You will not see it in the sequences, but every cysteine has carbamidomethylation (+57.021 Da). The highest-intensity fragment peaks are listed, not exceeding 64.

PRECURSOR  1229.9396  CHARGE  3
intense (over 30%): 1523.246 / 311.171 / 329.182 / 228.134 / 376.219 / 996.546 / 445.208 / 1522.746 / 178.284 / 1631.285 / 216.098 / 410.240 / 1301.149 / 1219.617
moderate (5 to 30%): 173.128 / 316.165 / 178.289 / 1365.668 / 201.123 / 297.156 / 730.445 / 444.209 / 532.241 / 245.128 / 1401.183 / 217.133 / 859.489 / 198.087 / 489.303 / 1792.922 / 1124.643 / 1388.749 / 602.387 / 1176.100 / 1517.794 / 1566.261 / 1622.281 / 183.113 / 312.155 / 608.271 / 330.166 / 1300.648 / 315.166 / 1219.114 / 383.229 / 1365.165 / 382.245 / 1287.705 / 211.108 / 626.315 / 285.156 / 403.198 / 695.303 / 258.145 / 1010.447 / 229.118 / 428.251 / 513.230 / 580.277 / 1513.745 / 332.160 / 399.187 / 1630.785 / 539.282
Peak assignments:
376.219 → y3+
489.303 → y4+
602.387 → y5+
730.445 → y6+
859.489 → y7+
996.546 → y8+
1124.643 → y9+
1287.705 → y10+
1388.749 → y11+
1517.794 → y12+
1792.922 → y14+
1219.114 → y20++
1300.648 → y21++
1365.165 → y22++
1522.746 → y25++
1566.261 → y26++
1630.785 → y27++
228.134 → b2+
329.182 → b3+
428.251 → b4+
258.145 → y2-NH3+
1513.745 → y25-H2O++
1622.281 → y27-NH3++
211.108 → b2-NH3+
311.171 → b3-H2O+
312.155 → b3-NH3+
410.240 → b4-H2O+
539.282 → b5-H2O+
626.315 → b6-H2O+
173.128 → TV-CO internal
183.113 → TV-H2O internal
198.087 → NT-H2O internal
201.123 → TV internal
216.098 → NT internal
217.133 → PF-CO internal
229.118 → VE internal
245.128 → PF internal
297.156 → NTV-H2O internal
315.166 → NTV internal
316.165 → PFA internal
330.166 → TVE internal
332.160 → SPF internal
403.198 → SPFA internal
444.209 → NTVE internal
445.208 → PFAE internal
608.271 → PFAEY internal
695.303 → PFAEYS internal
1219.617 → y20++ iso1
1301.149 → y21++ iso1
1365.668 → y22++ iso1
1523.246 → y25++ iso1
1631.285 → y27++ iso1
Call: INTVESPFAEYSSLDELFQETYKHEQLITQK (0.99)
PTMs: none
Molecular formula: C166H251N39O56
Error: -0.6 ppm
Share of listed intensity explained: 86%
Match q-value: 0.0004
Protein match: Bacterial non-heme ferritin (ftnA, P0A9A0)
Protein positions: 70-100
Observed mass: 3686.797 Da
Order not fixed by the main ion series: I1-N2, P7-A9, S12-L17, F18-Q19, T29-K31

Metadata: The sample derives from Escherichia coli. Conditions of this sample: run type: fraction series; strain: K12; material: affinity pull-down eluate from cell lysate; genotype: SPA-tagged nusG; treatment: anti-FLAG pull-down, bait NusG; extract: sulfo-SDA crosslinked tryptic peptides, peptide size exclusion fraction; fraction: SEC fraction 06. The proteins had been digested by trypsin. Instrument for these spectra: Orbitrap Fusion Lumos.